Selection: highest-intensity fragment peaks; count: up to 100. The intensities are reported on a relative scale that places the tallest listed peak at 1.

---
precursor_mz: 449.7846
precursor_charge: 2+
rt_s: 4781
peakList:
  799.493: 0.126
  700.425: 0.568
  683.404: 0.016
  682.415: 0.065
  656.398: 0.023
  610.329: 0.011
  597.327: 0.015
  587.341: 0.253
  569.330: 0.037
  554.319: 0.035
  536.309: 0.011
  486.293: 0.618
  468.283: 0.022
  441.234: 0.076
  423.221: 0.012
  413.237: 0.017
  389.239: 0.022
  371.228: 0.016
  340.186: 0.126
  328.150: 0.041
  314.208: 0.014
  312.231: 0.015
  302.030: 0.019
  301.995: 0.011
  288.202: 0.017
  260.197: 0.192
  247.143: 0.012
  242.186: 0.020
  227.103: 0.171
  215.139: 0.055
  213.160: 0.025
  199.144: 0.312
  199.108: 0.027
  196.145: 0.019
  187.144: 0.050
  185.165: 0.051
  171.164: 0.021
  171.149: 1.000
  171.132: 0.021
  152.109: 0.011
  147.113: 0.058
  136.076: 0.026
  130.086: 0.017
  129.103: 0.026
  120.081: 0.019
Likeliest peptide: VVITPEIK
ID confidence: confident, 99%
Not ruled out: none
Monoisotopic mass: 897.5535 Da
Intensity explained: 93%
Backbone bonds with an ion: 7 of 7
Organism: Homo sapiens
Order taken from the database: none
Annotated peaks:
y1-H2O 129.10
y1-NH3 130.09
y1 147.11
a2 171.15
internal VI-CO 185.17
internal IT-CO 187.14
internal TP 199.11
b2 199.14
internal VI 213.16
internal IT 215.14
internal PE 227.10
y2-H2O 242.19
y2 260.20
b3 312.23
internal VIT 314.21
internal TPE 328.15
internal PEI 340.19
y3-H2O 371.23
y3 389.24
internal ITPE 441.23
y4-H2O 468.28
y4 486.29
y5-H2O 569.33
y5 587.34
y6-H2O 682.42
y6-NH3 683.40
y6 700.43
y7 799.49

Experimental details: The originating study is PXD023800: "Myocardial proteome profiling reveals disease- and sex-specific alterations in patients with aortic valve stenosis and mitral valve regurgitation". Sample species: Homo sapiens. Sample conditions: run type: pooled QC; method: Q Exactive HF-X, label-free data-dependent acquisition, unfractionated. Enzyme: trypsin. Fragment ions were generated by HCD.